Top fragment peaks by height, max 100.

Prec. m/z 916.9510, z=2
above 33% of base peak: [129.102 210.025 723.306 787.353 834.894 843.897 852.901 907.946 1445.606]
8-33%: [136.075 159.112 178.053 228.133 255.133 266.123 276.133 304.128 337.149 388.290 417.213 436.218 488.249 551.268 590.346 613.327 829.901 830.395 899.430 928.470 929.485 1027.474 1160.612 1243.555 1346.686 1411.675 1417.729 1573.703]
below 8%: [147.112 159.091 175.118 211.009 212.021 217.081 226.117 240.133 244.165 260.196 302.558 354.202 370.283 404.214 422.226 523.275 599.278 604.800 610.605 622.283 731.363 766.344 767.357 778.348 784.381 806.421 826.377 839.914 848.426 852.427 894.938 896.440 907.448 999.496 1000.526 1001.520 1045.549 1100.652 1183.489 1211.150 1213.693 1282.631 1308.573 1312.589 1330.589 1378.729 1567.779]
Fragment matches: 147.11 [y1], 260.20 [y2], 388.29 [y3], 590.35 [y5], 806.42 [y7], 1282.63 [y11], 1411.68 [y12], 1567.78 [y13], 784.38 [y13^2+], 848.43 [y14^2+], 266.12 [b2], 422.23 [b3], 551.27 [b4], 896.44 [b7], 1027.47 [b8], 1243.56 [b10], 622.28 [b10^2+], 1330.59 [b11], 1445.61 [b12], 723.31 [b12^2+], 1573.70 [b13], 787.35 [b13^2+], 843.90 [b14^2+], 129.10 [y1-H2O], 370.28 [y3-H2O], 839.91 [y14-NH3^2+], 404.21 [b3-H2O], 731.36 [b6-H2O], 1312.59 [b11-H2O], 778.35 [b13-H2O^2+], 834.89 [b14-H2O^2+], 523.28 [a4], 907.95 [precursor-H2O^2+], 217.08 [int SE]
Possible peptides: {"HQREPTFMSESDKLK": "very strong"}
Monoisotopic mass: 1831.8887 Da
Bond coverage: 11 of 14
Species: Drosophila melanogaster
Observed mass: 1831.887 Da

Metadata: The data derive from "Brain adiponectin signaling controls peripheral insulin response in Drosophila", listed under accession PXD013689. Sample source (organism): Drosophila melanogaster. Sample details: material: whole larvae lysate; extract: anti-Myc immunoprecipitation. Peptides were produced with trypsin as the protease. Instrument | Q Exactive.